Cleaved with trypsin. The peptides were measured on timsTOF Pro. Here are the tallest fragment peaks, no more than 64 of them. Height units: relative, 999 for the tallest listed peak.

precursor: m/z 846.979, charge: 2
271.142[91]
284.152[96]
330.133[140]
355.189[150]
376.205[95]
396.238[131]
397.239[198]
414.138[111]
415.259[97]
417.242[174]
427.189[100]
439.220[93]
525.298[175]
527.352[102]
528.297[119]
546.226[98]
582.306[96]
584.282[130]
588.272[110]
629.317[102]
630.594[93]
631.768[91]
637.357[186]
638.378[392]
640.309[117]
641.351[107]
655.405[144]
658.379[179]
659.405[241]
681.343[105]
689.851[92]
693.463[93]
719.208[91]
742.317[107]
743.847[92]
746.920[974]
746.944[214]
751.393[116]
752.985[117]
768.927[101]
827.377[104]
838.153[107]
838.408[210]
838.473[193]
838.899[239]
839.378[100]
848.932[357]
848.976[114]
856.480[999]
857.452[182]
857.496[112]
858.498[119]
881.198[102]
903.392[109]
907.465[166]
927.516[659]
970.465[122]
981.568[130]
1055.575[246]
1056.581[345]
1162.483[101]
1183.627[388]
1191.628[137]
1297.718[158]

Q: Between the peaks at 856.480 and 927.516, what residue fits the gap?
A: Gap of 71.036 observed, consistent with residue mass 71.037 for alanine (A).

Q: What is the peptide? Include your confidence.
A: LSPVLQQAPTQLLER (prob. 0.99)

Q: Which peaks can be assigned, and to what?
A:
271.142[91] none
284.152[96] none
330.133[140] none
355.189[150] none
376.205[95] none
396.238[131] none
397.239[198] b4+
414.138[111] none
415.259[97] none
417.242[174] y3+
427.189[100] none
439.220[93] none
525.298[175] none
527.352[102] none
528.297[119] y9++
546.226[98] none
582.306[96] none
584.282[130] none
588.272[110] none
629.317[102] none
630.594[93] none
631.768[91] none
637.357[186] internal PVLQQA
638.378[392] b6+
640.309[117] none
641.351[107] y5-NH3+
655.405[144] none
658.379[179] y5+
659.405[241] none
681.343[105] none
689.851[92] none
693.463[93] none
719.208[91] none
742.317[107] none
743.847[92] none
746.920[974] y13++
746.944[214] none
751.393[116] none
752.985[117] none
768.927[101] none
827.377[104] none
838.153[107] none
838.408[210] none
838.473[193] prec-NH3++
838.899[239] none
839.378[100] none
848.932[357] none
848.976[114] none
856.480[999] y7+
857.452[182] none
857.496[112] none
858.498[119] none
881.198[102] none
903.392[109] none
907.465[166] none
927.516[659] y8+
970.465[122] none
981.568[130] none
1055.575[246] y9+
1056.581[345] none
1162.483[101] none
1183.627[388] y10+
1191.628[137] none
1297.718[158] none

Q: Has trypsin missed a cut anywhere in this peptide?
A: No missed cleavages.